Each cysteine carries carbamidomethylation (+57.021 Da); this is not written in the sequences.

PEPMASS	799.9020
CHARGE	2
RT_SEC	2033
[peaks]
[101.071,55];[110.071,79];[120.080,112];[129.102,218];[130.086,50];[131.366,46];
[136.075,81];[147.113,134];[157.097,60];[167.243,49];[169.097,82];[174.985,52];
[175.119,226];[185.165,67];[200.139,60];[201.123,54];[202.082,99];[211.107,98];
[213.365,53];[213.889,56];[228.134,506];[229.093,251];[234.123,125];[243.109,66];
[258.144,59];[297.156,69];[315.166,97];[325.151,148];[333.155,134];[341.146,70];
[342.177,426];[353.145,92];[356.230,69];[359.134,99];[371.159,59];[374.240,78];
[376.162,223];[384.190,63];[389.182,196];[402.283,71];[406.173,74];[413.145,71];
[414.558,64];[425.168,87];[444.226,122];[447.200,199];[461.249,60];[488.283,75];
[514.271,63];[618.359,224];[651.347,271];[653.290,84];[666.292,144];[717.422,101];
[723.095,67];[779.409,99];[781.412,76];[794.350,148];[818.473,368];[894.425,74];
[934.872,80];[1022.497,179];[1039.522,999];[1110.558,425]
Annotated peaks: 147.113 is y1 | 374.240 is y3 | 488.283 is y4 | 651.347 is y5 | 779.409 is y6 | 1039.522 is y8 | 1110.558 is y9 | 228.134 is b2 | 342.177 is b3 | 129.102 is y1-H2O | 130.086 is y1-NH3 | 356.230 is y3-H2O | 1022.497 is y8-NH3 | 211.107 is b2-NH3 | 325.151 is b3-NH3 | 200.139 is a2 | 169.097 is internal AP | 229.093 is internal NN | 243.109 is internal NQ | 333.155 is internal NFA | 376.162 is internal NNF | 389.182 is internal PYQ | 406.173 is internal QYN | 447.200 is internal NNFA | 666.292 is internal PYQYN | 794.350 is internal PYQYNQ | 101.071 is imm. Q | 120.080 is imm. F | 136.075 is imm. Y
Likeliest peptide: INNFAPYQYNQVK
Estimated confidence: very high
Elemental formula: C74H107N19O21 | Calculated mass: 1597.7889 Da | Error: +0.3 ppm | Intensity explained: 64% | Bonds covered: 9 of 12 | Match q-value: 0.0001 | Precursor neutral mass: 1597.789 Da

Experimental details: Sampled organism(s): Prevotella intermedia ATCC 25611 = DSM 20706. The study characterises C-terminal glycosylation and signal cleavage of type IX secretion system cargo proteins in Prevotella intermedia, which carry short or long C-terminal signal domains. Membrane and outer membrane vesicle fractions were partially deglycosylated, separated by SDS-PAGE into gel segments and analysed by LC-MS/MS; culture fluid proteins below 10 kDa were analysed to locate cleavage sites. Recorded for this sample: strain: ATCC 25611; medium: brain-heart infusion and tryptic soy broth with hemin, vitamin K and cysteine; time: 24 h growth. The digestion used trypsin. Data were collected on Orbitrap Fusion Lumos.